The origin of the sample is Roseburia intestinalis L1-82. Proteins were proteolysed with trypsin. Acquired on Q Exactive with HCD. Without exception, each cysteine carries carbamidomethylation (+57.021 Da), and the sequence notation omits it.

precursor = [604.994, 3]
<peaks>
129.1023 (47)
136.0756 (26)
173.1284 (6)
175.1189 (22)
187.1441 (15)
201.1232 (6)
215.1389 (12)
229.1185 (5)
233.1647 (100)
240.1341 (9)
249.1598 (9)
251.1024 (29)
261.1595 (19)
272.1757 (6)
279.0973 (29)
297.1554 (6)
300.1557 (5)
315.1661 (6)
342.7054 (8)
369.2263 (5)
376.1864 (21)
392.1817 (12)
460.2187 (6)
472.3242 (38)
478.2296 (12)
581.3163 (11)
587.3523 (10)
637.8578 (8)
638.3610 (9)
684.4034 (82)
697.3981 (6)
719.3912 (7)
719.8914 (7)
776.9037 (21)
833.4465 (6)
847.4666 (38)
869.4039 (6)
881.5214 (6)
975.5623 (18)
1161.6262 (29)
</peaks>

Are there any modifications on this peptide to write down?
The answer is no.

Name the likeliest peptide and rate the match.
FIDYIGEKYPDAILR
Match probability: 99%

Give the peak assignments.
136.0756: immonium Y, 175.1189: y1+, 201.1232: int(ID-CO), 229.1185: int(ID), 233.1647: a2+, 251.1024: int(DY-CO), 261.1595: b2+, 279.0973: int(DY), 297.1554: int(GEK-H2O), 300.1557: int(IGE), 315.1661: int(GEK), 342.7054: y6++, 376.1864: b3+, 392.1817: int(IDY), 472.3242: y4+, 478.2296: int(GEKY), 581.3163: y10++, 587.3523: y5+, 637.8578: y11++, 638.3610: y11++ isotope, 684.4034: y6+, 719.3912: y12++, 719.8914: y12++ isotope, 776.9037: y13++, 833.4465: y14++, 847.4666: y7+, 975.5623: y8+, 1161.6262: y10+

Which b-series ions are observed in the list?
b2 and b3.